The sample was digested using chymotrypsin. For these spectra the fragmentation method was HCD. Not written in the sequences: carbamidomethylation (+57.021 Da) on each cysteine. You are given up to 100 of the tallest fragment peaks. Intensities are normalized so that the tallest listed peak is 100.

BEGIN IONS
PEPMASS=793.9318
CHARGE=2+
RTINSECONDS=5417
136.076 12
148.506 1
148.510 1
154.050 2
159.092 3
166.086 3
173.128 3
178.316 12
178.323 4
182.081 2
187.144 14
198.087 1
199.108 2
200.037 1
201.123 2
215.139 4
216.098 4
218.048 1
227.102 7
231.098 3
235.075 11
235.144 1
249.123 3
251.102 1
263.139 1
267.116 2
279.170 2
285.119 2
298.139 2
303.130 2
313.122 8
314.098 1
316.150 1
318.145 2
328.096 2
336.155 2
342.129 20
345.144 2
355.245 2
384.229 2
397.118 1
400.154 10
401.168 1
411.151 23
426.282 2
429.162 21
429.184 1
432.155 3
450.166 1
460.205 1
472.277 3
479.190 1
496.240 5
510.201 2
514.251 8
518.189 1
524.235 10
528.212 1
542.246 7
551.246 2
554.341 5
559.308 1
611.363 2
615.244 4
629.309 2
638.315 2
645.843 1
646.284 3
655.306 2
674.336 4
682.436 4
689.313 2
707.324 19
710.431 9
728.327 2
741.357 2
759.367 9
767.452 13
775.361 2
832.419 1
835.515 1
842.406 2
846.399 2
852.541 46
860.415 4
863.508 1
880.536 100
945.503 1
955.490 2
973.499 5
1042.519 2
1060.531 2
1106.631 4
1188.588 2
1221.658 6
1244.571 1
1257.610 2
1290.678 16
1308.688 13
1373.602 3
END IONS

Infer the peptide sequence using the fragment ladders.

The precursor at m/z 793.9318 with charge 2+ has a neutral mass of 1585.849 Da.

y fragments, read from the C-terminus, starting with one water and one proton (19.018):
y1 166.086: +147.068 = F
y2 279.170: +113.084 = L/I
y ion 707.324: +428.154 = residues left unassigned
Intact peptide (MH+) less the final y ion: 879.53 = residues left unassigned

b series, reading in from the N-terminus, initial value a proton (1.007):
b ion 355.245: +354.238 = residues left unassigned
b ion 426.282: +71.037 = A
b ion 554.341: +128.059 = Q
b ion 611.363: +57.022 = G
b ion 710.431: +99.068 = V
b ion 767.452: +57.021 = G
b ion 880.536: +113.084 = L/I
b ion 1106.631: +226.095 = a gap, perhaps E + P
b ion 1221.658: +115.027 = D
b ion 1308.688: +87.030 = S
Remainder from the last b ion to MH+ minus water: 260.16 = a gap, perhaps F + L/I

Reading, N- to C-terminus: [354.238]AQGVGL[226.095]DSLF (unresolved stretches are given as masses). L stands for leucine or isoleucine, which have the same mass.

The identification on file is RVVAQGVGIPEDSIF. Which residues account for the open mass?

RVV accounts for the 354.238 gap (calc. 354.238).
PE accounts for the 226.095 gap (calc. 226.095).
Its calculated mass is 1585.846 Da, and the precursor gives 1585.849.

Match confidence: 99%
Fragment assignments:
m/z 166.086: y1
m/z 279.170: y2
m/z 298.139: internal-DSI-H2O
m/z 316.150: internal-DSI
m/z 342.129: internal-PED
m/z 355.245: b3
m/z 384.229: b8 2+
m/z 426.282: b4
m/z 429.162: internal-PEDS
m/z 542.246: internal-PEDSI
m/z 554.341: b5
m/z 611.363: b6
m/z 645.843: b13-H2O 2+
m/z 682.436: a7
m/z 689.313: y6-H2O
m/z 707.324: y6
m/z 710.431: b7
m/z 767.452: b8
m/z 852.541: a9
m/z 863.508: b9-NH3
m/z 880.536: b9
m/z 1106.631: b11
m/z 1221.658: b12
m/z 1290.678: b13-H2O
m/z 1308.688: b13